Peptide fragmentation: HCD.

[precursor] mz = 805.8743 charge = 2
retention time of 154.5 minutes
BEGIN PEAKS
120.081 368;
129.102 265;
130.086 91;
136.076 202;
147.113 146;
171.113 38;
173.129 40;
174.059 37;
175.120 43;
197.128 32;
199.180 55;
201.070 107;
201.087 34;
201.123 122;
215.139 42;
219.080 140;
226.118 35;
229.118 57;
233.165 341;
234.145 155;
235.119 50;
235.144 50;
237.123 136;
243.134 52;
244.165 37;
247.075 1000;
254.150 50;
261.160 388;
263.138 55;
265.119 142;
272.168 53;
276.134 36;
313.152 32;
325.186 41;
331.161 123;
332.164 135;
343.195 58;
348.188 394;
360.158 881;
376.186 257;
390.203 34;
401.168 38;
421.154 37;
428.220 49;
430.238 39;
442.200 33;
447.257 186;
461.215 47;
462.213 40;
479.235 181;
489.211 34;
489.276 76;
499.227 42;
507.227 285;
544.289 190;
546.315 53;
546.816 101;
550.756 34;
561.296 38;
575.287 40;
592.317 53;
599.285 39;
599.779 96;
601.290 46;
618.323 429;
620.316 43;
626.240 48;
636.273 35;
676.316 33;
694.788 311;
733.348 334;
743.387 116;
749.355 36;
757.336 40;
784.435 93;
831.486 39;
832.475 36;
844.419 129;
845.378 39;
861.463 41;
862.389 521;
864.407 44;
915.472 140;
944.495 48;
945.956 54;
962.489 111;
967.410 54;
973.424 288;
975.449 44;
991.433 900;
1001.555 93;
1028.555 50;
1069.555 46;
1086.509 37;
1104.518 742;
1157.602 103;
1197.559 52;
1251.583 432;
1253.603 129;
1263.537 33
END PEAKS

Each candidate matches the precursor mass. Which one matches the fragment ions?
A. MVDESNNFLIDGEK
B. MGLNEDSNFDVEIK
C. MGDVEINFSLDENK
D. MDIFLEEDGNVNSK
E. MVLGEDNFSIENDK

Option D, MDIFLEEDGNVNSK.

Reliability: high
Annotated peaks:
247.075 b2
991.433 y9
360.158 b3
1104.518 y10
862.389 y8
1251.583 y11
618.323 y6
348.188 y3
261.160 int IF
120.081 immonium F
233.165 int IF-28
733.348 y7
973.424 y9-18
507.227 b4
129.102 y1-18
376.186 int DIF
447.257 y4
479.235 a4
234.145 y2
147.113 y1
219.080 a2
332.164 a3
331.161 y3-17
201.123 int DI-28
130.086 y1-17
229.118 int DI
592.317 a5
243.134 int LE
601.290 y6-17
620.316 b5
215.139 int LE-28
561.296 y5
1086.509 y10-18
749.355 b6
489.211 b4-18
390.203 int FLE